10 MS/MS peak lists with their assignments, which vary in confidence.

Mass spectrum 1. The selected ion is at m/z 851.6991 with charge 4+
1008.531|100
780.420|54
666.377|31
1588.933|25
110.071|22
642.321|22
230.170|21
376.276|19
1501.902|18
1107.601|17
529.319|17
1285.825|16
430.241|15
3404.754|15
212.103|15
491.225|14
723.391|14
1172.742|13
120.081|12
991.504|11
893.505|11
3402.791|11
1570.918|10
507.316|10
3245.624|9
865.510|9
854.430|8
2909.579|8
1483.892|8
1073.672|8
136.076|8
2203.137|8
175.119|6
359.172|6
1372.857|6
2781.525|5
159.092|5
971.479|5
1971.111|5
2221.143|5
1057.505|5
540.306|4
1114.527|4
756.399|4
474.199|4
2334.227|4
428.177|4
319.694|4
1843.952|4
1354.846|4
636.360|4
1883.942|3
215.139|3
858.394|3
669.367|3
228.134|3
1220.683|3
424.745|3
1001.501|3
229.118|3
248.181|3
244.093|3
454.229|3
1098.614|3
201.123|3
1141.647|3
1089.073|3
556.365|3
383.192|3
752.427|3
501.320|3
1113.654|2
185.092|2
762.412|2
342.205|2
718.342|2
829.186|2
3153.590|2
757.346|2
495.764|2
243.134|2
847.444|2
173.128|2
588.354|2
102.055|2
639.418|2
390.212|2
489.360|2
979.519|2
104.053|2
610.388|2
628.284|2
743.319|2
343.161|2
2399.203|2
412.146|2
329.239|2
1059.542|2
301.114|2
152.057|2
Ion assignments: 136.076 (imm. Y) | 159.092 (imm. W) | 175.119 (y1) | 230.170 (intact tag) | 430.241 (y4) | 642.321 (y6) | 669.367 (b6) | 756.399 (b7) | 757.346 (y7) | 847.444 (precursor-17^4) | 858.394 (y8) | 971.479 (y9) | 1057.505 (b9) | 1114.527 (b10) | 1843.952 (b15) | 2203.137 (b18-18) | 2221.143 (b18) | 2334.227 (b19)
Leading candidate: NRPTSISWDGLDSGK(tmt)LYTLVLTDPDAPSR
Assignment confidence: highly likely, 90%
Precursor error: +1.5 ppm; Protein: Phosphatidylethanolamine-binding protein 1 (PEBP1, P30086)
Further peaks fit a co-eluting peptide: (tmt)-LK(tmt)ASSQVLSESPSQDSLDAFMSEMK(tmt) (4+), giving 376.276 (y1) | 507.316 (y2) | 636.360 (y3) | 723.391 (y4) | 854.430 (y5) | 1001.501 (y6) | 1073.672 (b6) | 1172.742 (b7) | 1285.825 (b8) | 1372.857 (b9) | 1501.902 (b10) | 1588.933 (b11)

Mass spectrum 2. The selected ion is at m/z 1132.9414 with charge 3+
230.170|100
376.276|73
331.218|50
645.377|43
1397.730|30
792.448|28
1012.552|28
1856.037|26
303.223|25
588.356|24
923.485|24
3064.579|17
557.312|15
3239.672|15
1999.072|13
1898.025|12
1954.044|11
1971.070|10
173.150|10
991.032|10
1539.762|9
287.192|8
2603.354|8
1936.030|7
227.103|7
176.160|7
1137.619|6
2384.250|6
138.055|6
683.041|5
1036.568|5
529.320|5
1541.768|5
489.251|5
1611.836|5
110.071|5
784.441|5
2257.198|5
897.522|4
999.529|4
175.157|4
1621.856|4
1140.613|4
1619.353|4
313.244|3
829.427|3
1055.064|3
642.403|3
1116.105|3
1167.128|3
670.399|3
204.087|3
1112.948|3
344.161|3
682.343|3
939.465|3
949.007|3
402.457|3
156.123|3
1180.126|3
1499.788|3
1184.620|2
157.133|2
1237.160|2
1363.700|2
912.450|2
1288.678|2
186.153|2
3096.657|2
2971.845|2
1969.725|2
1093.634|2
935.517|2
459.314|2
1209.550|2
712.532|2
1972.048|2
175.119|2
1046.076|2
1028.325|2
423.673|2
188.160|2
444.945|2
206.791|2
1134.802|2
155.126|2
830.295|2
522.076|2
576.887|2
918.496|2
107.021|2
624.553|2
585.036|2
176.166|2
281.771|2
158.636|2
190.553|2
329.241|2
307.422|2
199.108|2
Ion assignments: 110.071 (imm. H) | 199.108 (internal TP) | 227.103 (internal PE) | 230.170 (intact tag) | 303.223 (a1) | 331.218 (b1) | 376.276 (y1) | 459.314 (internal K(tmt)T) | 529.320 (a3) | 557.312 (b3) | 588.356 (y3) | 642.403 (a4) | 645.377 (y4) | 670.399 (b4) | 682.343 (internal PELNLD) | 784.441 (b5) | 792.448 (y5) | 897.522 (b6) | 923.485 (y6) | 949.007 (b12^2) | 991.032 (b13-17^2) | 999.529 (b13^2) | 1012.552 (b7) | 1036.568 (y7) | 1137.619 (y8) | 1140.613 (b8) | 1180.126 (b16^2) | 1397.730 (y10) | 1539.762 (b11) | 1856.037 (y12) | 1954.044 (y13-17) | 1971.070 (y13) | 2603.354 (b18) | 3064.579 (y22)
Leading candidate: (tmt)-TPELNLDQFHDK(tmt)TPYTIMFGPDK(tmt) isolated at M+2
Assignment confidence: almost certain, 99%
Protein: Calnexin (CANX, P27824)

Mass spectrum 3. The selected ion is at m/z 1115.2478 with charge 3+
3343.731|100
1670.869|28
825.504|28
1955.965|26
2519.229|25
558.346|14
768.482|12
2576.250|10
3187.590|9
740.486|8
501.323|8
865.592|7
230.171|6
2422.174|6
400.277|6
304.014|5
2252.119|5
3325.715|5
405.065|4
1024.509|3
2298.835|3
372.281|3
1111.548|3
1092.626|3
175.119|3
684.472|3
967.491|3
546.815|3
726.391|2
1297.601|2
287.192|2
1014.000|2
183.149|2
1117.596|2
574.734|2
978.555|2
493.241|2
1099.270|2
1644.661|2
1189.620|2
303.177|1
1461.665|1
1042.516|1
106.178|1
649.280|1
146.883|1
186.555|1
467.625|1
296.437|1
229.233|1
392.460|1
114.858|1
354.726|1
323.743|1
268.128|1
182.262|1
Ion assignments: nothing assigned
Leading candidate: no reliable match

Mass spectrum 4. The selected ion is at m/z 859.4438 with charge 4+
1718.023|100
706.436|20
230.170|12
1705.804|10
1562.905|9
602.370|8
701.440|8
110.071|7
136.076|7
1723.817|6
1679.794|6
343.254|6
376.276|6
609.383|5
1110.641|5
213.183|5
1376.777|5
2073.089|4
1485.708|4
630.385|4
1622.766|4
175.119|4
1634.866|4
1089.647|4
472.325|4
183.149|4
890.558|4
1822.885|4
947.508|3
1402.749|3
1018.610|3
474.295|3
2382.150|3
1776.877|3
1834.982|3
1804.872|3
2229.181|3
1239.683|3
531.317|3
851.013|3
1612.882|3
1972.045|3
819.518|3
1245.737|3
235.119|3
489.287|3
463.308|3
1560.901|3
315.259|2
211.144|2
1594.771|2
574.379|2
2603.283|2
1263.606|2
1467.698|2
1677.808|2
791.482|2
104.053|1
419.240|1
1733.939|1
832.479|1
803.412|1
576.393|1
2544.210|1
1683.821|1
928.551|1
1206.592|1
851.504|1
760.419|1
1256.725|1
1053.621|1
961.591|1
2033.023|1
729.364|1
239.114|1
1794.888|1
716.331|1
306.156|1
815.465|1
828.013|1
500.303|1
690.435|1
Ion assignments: nothing assigned
Leading candidate: no confident match

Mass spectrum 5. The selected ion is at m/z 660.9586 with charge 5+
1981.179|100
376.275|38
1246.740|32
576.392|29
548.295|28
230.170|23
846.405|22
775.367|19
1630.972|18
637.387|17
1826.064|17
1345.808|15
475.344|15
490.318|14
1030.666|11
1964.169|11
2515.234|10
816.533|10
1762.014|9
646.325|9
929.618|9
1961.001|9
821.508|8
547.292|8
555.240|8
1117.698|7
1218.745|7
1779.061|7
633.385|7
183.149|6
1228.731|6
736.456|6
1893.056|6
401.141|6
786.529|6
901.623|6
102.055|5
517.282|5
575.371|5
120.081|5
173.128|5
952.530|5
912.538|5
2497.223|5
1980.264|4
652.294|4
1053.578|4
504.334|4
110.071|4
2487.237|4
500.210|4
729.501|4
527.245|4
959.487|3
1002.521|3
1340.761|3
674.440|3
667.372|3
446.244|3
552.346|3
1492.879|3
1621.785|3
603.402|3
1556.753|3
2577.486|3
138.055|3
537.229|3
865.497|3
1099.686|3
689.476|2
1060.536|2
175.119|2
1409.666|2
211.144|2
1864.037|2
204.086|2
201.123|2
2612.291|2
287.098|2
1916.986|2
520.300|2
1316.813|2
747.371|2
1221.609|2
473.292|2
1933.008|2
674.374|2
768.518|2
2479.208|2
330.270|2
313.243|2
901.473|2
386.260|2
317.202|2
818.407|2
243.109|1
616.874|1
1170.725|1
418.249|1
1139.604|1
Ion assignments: 102.055 (imm. E) | 110.071 (imm. H) | 120.081 (imm. F) | 230.170 (intact tag) | 317.202 (b1) | 376.275 (y1) | 418.249 (a2) | 446.244 (b2) | 475.344 (y2) | 517.282 (b3) | 552.346 (internal GHK(tmt)) | 555.240 (internal PPGSSE) | 576.392 (y3) | 646.325 (b4) | 667.372 (internal N(deam)GHK(tmt)) | 689.476 (y4) | 747.371 (a5) | 768.518 (y5-18) | 775.367 (b5) | 786.529 (y5) | 818.407 (a6) | 846.405 (b6) | 959.487 (b7) | 1060.536 (b8) | 1340.761 (y11) | 1409.666 (b11) | 1933.008 (a14) | 1961.001 (b14) | 2487.237 (a20) | 2497.223 (b20-18) | 2515.234 (b20) | 2612.291 (b21)
Leading candidate: (tmt)-SEAEEAITSFN(deam)GHK(tmt)PPGSSEPITVK(tmt)
Assignment confidence: highly likely, 95%
Precursor error: +2.2 ppm; Protein: ELAV-like protein 1 (ELAVL1, Q15717)

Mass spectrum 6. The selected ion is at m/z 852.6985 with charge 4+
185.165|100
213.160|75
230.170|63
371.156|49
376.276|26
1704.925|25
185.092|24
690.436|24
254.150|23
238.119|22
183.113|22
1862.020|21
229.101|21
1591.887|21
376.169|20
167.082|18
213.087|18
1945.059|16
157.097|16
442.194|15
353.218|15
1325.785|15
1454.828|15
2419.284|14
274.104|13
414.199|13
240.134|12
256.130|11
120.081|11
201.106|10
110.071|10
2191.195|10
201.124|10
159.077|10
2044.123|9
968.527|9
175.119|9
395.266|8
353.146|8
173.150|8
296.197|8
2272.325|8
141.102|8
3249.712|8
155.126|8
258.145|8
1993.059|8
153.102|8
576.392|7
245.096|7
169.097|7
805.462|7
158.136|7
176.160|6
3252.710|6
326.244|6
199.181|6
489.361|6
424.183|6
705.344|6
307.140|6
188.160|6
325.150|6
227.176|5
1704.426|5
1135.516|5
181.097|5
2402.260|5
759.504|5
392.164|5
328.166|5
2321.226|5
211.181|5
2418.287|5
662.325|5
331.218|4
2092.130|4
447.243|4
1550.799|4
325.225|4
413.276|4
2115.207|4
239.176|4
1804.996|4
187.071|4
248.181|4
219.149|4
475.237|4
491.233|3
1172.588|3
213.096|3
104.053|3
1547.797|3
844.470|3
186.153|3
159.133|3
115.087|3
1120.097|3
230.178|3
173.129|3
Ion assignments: 104.053 (imm. M) | 110.071 (imm. H) | 120.081 (imm. F) | 185.165 (a2) | 213.160 (b2) | 230.170 (intact tag) | 238.119 (internal SAP-18) | 256.130 (internal SAP) | 274.104 (internal SAD) | 326.244 (b3) | 371.156 (internal PSAD) | 376.276 (y1) | 392.164 (internal PM(ox)F) | 395.266 (b4-18) | 413.276 (b4) | 442.194 (internal PSADA) | 489.361 (y2) | 491.233 (internal PM(ox)FV) | 576.392 (y3) | 690.436 (y4) | 805.462 (y5) | 844.470 (y10-18^2) | 968.527 (y6) | 1120.097 (y15^2) | 1325.785 (y7) | 1454.828 (y8) | 1591.887 (y9) | 1804.996 (y11) | 1862.020 (y12) | 1993.059 (y13) | 2092.130 (y14) | 2419.284 (y17-64)
Leading candidate: VIISAPSADAPM(ox)FVMGVNHEK(tmt)YDNSLK(tmt)
Assignment confidence: about even, 45%
Alternatives: VIISAP(ox)SADAPMFVMGVNHEK(tmt)YDNSLK(tmt) (less likely, 25%); VIISAPSADAP(ox)MFVMGVNHEK(tmt)YDNSLK(tmt) (less likely, 25%)
Localization is not certain.
Protein: Glyceraldehyde-3-phosphate dehydrogenase (GAPDH, P04406)

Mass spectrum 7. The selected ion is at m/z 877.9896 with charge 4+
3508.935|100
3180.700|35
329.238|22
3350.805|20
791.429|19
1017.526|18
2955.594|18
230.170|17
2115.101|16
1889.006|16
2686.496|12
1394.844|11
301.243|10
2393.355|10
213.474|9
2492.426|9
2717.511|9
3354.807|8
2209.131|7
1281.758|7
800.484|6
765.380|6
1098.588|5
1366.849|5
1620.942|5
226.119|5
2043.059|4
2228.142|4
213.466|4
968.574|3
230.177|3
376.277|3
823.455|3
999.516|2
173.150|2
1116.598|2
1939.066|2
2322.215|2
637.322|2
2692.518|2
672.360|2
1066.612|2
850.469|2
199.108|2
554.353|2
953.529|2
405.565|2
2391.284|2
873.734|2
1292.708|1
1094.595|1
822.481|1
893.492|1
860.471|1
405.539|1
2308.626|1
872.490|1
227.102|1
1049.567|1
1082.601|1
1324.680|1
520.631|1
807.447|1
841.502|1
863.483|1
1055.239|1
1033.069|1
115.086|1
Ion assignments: 199.108 (internal PE-28) | 226.119 (internal PQ) | 227.102 (internal PE) | 230.170 (intact tag) | 301.243 (a1) | 329.238 (b1) | 376.277 (y1) | 554.353 (b3) | 791.429 (y5) | 823.455 (b6) | 841.502 (internal PGN(deam)TK(tmt)I) | 872.490 (internal PGC(cam)TK(tmt)V) | 873.734 (precursor-17^4) | 999.516 (y7-18) | 1017.526 (y7) | 1098.588 (y8-18) | 1116.598 (y8) | 1281.758 (b8) | 1366.849 (a9) | 1394.844 (b9) | 1620.942 (b11) | 1889.006 (y13) | 2115.101 (y15) | 2393.355 (b16) | 2492.426 (b17) | 2686.496 (y18) | 2955.594 (y21) | 3180.700 (y23) | 3508.935 (precursor)
Leading candidate: (tmt)-VPQPGN(deam)TK(tmt)IPEPGC(cam)TK(tmt)VPEPGC(cam)TK(tmt)
Assignment confidence: highly likely, 85%
Precursor error: +1.5 ppm; Protein: Small proline-rich protein 3 (SPRR3, Q9UBC9)

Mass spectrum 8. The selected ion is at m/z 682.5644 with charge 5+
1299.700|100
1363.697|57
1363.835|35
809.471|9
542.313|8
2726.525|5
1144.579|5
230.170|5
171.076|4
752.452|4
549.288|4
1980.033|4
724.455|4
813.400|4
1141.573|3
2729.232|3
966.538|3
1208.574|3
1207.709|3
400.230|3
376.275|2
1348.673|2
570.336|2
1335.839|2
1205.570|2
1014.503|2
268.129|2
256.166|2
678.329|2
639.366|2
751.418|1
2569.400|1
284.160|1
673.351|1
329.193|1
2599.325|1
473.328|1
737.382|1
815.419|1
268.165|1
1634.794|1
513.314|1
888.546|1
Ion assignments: 230.170 (intact tag) | 268.129 (internal GPP(ox)) | 268.165 (internal GPI) | 284.160 (internal P(ox)GL) | 329.193 (y3) | 400.230 (y4) | 513.314 (y5) | 542.313 (b4) | 570.336 (y6) | 639.366 (b5) | 724.455 (a6) | 752.452 (b6) | 809.471 (b7) | 966.538 (y10) | 1980.033 (y19)
Leading candidate: (tmt)-GPTGPIGPP(ox)GPAGQP(ox)GDK(tmt)GEGGAP(ox)GLP(ox)GIAGPR
Assignment confidence: less likely, 30%

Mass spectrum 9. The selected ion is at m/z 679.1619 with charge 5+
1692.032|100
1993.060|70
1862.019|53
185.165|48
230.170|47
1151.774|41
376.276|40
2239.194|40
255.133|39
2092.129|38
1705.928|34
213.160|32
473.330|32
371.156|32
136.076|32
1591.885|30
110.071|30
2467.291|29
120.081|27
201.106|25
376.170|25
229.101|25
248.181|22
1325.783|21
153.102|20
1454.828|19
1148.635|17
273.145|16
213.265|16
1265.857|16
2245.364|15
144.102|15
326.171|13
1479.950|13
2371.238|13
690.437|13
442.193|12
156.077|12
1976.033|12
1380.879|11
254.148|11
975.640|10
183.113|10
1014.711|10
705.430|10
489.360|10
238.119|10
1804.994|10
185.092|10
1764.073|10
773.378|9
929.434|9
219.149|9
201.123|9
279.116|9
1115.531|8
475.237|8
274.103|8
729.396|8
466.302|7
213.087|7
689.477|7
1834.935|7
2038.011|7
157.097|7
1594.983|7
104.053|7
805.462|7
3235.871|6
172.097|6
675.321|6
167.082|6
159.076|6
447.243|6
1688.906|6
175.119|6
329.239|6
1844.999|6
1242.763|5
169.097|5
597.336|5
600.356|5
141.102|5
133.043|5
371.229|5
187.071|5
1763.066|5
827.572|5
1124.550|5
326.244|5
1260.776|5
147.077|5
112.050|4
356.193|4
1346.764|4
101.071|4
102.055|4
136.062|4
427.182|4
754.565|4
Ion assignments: 102.055 (imm. E) | 104.053 (imm. M) | 110.071 (imm. H) | 120.081 (imm. F) | 136.076 (imm. Y) | 141.102 (internal AP-28) | 157.097 (internal GV) | 159.076 (internal SA) | 167.082 (internal PS-18) | 169.097 (internal AP) | 183.113 (internal IS-18) | 185.092 (internal PS) | 185.165 (a2) | 187.071 (internal AD) | 201.106 (internal PM-28) | 201.123 (internal IS) | 213.160 (b2) | 229.101 (internal PM) | 230.170 (intact tag) | 274.103 (internal SAD) | 279.116 (internal MF) | 326.244 (b3) | 371.156 (internal PSAD) | 376.170 (internal PMF) | 376.276 (y1) | 442.193 (internal PSADA) | 466.302 (b5-18) | 475.237 (internal PMFV) | 489.360 (y2) | 690.437 (y4) | 805.462 (y5) | 1325.783 (y7) | 1454.828 (y8) | 1591.885 (y9) | 1688.906 (y10-17) | 1705.928 (y10) | 1804.994 (y11) | 1844.999 (y12-17) | 1862.019 (y12) | 1976.033 (y13-17) | 1993.060 (y13) | 2092.129 (y14) | 2239.194 (y15) | 2467.291 (y17)
Leading candidate: VIISAPSADAPMFVMGVNHEK(tmt)YDNSLK(tmt)
Assignment confidence: almost certain, 99%
Precursor error: +0.3 ppm; Protein: Glyceraldehyde-3-phosphate dehydrogenase (GAPDH, P04406)

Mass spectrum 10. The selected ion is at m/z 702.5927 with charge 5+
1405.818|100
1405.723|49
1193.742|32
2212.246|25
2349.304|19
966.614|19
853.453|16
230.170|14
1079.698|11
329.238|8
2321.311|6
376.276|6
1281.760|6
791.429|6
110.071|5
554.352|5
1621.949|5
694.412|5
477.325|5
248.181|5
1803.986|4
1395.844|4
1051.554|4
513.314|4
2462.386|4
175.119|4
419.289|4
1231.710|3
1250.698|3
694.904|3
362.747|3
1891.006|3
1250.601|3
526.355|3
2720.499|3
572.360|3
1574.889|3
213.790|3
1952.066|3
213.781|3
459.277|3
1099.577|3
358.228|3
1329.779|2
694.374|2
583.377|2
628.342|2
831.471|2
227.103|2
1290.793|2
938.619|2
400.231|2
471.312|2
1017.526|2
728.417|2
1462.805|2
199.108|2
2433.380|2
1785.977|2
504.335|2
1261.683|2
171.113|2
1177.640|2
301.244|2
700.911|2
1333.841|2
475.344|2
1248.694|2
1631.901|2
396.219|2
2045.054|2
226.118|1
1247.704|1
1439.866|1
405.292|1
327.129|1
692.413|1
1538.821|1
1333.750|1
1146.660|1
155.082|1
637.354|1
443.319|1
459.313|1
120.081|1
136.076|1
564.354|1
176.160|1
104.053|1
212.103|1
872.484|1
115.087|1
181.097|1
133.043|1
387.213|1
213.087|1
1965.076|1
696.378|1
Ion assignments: 133.043 (imm. C(cam)) | 230.170 (intact tag) | 301.244 (a1) | 329.238 (b1) | 376.276 (y1) | 387.213 (y5-18^2) | 396.219 (y5^2) | 459.313 (y2-18) | 477.325 (y2) | 526.355 (a3) | 554.352 (b3) | 637.354 (y3) | 694.374 (y4) | 728.417 (y9-18^2) | 791.429 (y5) | 831.471 (b17^3) | 1017.526 (y7) | 1099.577 (y8-17) | 1281.760 (b8) | 1574.889 (y10)
Leading candidate: (tmt)-VPQPGN(deam)TK(tmt)IPEPGC(cam)TK(tmt)VPEPGC(cam)TK(tmt)
Assignment confidence: highly likely, 85%
Precursor error: +0.9 ppm; Protein: Small proline-rich protein 3 (SPRR3, Q9UBC9)

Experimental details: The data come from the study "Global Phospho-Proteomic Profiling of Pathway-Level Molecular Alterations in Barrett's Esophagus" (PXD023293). The specimen is from Homo sapiens. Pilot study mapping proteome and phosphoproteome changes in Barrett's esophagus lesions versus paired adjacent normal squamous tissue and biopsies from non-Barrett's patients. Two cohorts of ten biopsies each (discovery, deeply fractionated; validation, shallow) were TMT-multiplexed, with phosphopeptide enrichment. Enzyme used for proteolysis: trypsin. The instrument was Q Exactive HF-X. Multiply charged fragments may be listed at their singly charged m/z, since the data were charge-deconvoluted.